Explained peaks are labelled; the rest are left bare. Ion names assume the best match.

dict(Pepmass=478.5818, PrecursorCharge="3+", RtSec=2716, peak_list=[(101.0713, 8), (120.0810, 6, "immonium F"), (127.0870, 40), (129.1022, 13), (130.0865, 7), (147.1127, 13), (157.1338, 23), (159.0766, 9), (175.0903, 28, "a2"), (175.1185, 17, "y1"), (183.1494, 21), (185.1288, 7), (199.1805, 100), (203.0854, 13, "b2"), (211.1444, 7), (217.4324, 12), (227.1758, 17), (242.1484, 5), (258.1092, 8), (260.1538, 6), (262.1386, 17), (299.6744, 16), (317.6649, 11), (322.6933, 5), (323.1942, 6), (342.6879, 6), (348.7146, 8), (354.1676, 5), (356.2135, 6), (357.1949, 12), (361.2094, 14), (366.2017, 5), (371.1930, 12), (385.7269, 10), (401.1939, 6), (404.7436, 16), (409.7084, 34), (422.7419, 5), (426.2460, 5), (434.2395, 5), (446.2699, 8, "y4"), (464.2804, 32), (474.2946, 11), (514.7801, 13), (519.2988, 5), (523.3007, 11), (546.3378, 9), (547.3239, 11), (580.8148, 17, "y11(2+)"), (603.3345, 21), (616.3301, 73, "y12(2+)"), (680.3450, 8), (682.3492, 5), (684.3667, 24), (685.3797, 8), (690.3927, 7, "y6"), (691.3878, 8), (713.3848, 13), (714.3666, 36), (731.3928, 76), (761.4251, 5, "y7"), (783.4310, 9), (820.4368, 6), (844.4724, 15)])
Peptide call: AMAGARDAPFSALR (90%)
Theoretical neutral mass: 1432.7245 Da
Share of listed intensity explained: 17%
Cleavages seen: 6 of 13
Protein: A-kinase anchoring protein 17A (Akap17a, A0AAA9WW07)
Protein positions: 57-70
Residues whose order the peaks leave open: A1-M2, G4-D7, P9-F10, S11-L13
Probable second peptide in the scan: LIQEIVDK, 2+, precursor 479.28. Ions: y1 147.1127, b2 227.1758, y2 262.1386, y3 361.2094, y4 474.2946, y5 603.3345, y6 731.3928, y7 844.4724

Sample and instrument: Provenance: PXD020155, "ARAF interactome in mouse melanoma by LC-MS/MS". Material from Mus musculus was analysed. Conditions of this sample: strain: NRAS-mutated mouse melanoma cells; material: cultured melanoma cells; medium: HAM F-12 with 10% fetal bovine serum; extract: anti-ARAF immunoprecipitation, on-bead tryptic digest. Protease for the digest: trypsin. Note that the data were acquired on Q Exactive HF-X with HCD fragmentation.